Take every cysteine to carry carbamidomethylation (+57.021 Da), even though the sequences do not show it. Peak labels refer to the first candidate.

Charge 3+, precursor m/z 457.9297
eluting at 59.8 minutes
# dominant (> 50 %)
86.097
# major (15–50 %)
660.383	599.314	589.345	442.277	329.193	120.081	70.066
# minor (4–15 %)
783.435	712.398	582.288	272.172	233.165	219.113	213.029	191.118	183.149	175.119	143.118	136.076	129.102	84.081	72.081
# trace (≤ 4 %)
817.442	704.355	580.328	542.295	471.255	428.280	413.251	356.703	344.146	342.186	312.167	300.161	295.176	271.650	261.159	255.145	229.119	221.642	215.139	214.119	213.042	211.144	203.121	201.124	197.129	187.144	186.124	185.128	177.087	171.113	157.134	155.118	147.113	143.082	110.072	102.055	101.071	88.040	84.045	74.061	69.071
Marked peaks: 175.119: y1 +R, 272.172: y2 +P, 329.193: y3 +G, 442.277: y4 +I, 221.642: y4(2+), 589.345: y5 +F, 295.176: y5(2+), 660.383: y6 +A, 471.255: b4, 542.295: b5 +A, 271.650: b5(2+), 599.314: b6 +G, 300.161: b6(2+), 712.398: b7 +I, 356.703: b7(2+), 783.435: b8 +A, 255.145: y2-NH3, 312.167: y3-NH3, 211.144: b2-NH3, 582.288: b6-NH3, 143.118: int. GI-CO, 157.134: int. IA-CO, 171.113: int. GI, 185.128: int. IA, 191.118: int. AF-CO, 201.124: int. VE-CO, 219.113: int. AF, 229.119: int. VE, 233.165: int. FI-CO, 261.159: int. FI, 70.066: immonium P, 72.081: immonium V, 84.045: immonium E-H2O, 84.081: immonium K-NH3, 86.097: immonium L/I, 102.055: immonium E, 120.081: immonium F
Proposed peptide: KVENAGIAFIGPR
Match confidence: 0.99
Other possibilities: none in contention
Modifications: none | Formula: C62H102N18O17 | Calculated monoisotopic mass: 1370.7670 Da | Matched intensity: 84% | Bond coverage: 9 of 12 | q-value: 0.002 | Protein: Pyruvate carboxylase (CNAG_05907, J9VP17) | Measured neutral mass: 1370.767 Da | Order not fixed by the main ion series: K1-N4

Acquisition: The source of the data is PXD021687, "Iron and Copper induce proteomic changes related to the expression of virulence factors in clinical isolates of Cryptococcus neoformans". Sampled organism(s): Cryptococcus neoformans VNI. Sample details: strain: clinical isolate 2807 (VNI); material: cytoplasmic protein extract of yeast cells; medium: minimal medium. Peptides were generated by digestion with trypsin. Acquisition was done on Q Exactive HF.